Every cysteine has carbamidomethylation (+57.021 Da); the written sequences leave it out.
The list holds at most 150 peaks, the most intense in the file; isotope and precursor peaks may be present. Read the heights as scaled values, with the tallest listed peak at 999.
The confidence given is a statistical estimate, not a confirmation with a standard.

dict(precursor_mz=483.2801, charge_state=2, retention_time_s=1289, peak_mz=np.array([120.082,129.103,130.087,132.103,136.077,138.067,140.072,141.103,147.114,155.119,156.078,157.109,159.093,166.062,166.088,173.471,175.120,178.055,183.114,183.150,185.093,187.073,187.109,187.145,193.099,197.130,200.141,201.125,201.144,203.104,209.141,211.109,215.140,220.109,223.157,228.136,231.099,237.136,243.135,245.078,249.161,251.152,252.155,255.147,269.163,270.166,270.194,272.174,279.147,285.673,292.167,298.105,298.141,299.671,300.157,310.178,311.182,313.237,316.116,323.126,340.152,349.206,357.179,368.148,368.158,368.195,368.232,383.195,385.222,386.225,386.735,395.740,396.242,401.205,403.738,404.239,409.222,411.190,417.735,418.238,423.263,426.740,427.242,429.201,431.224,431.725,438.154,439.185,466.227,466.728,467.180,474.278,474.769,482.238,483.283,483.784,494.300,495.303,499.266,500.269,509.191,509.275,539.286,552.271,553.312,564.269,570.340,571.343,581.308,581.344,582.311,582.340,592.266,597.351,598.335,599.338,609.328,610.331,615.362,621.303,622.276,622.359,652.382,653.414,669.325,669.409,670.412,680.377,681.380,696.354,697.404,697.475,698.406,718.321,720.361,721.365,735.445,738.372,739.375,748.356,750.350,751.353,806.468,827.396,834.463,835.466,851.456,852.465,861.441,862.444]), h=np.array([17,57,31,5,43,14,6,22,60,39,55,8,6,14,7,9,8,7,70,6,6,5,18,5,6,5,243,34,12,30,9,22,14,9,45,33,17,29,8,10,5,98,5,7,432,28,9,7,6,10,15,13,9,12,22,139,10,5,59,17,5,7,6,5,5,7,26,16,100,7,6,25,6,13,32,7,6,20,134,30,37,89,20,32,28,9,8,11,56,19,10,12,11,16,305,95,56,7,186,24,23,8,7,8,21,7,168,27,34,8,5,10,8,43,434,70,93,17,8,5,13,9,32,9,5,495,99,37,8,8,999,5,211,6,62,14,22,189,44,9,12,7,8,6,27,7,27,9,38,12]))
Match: RLDNVVHL
ID confidence: very likely
Alternatives: nothing close
Modified residues: none; Chemical formula: C42H72N14O12; Monoisotopic mass: 964.5454 Da; Error: +0.2 ppm; Matched intensity: 61%; Bonds covered: 6 of 7; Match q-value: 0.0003; Protein: Small ribosomal subunit protein uS4 (rpsD, A0A2C9CID0); Observed mass: 964.546 Da; Specificity: one end was not made by the enzyme
Assigned peaks: {"132.103": "y1", "269.163": "y2", "368.232": "y3", "581.344": "y5", "270.194": "b2", "385.222": "b3", "499.266": "b4", "598.335": "b5", "299.671": "b5²⁺", "697.404": "b6", "349.206": "b6²⁺", "834.463": "b7", "417.735": "b7²⁺", "251.152": "y2-H2O", "368.195": "b3-NH3", "581.308": "b5-NH3", "680.377": "b6-NH3", "409.222": "b7-NH3²⁺", "570.340": "a5", "669.409": "a6", "806.468": "a7", "474.278": "p-H2O²⁺", "474.769": "p-NH3²⁺", "483.283": "p²⁺", "209.141": "int. VH-CO", "237.136": "int. VH", "252.155": "y2-H2O isotope", "270.166": "y2 isotope", "386.225": "b3 isotope", "418.238": "b7²⁺ isotope", "483.784": "p²⁺ isotope", "500.269": "b4 isotope", "571.343": "a5 isotope", "582.311": "b5-NH3 isotope", "599.338": "b5 isotope", "670.412": "a6 isotope", "681.380": "b6-NH3 isotope", "698.406": "b6 isotope", "835.466": "b7 isotope"}

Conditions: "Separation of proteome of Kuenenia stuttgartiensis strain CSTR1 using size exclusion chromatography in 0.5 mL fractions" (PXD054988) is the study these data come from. Sample organism: Candidatus Kuenenia stuttgartensis. Protein digestion was performed with trypsin. The fragmentation method was HCD, and the measurements were made on Orbitrap Fusion.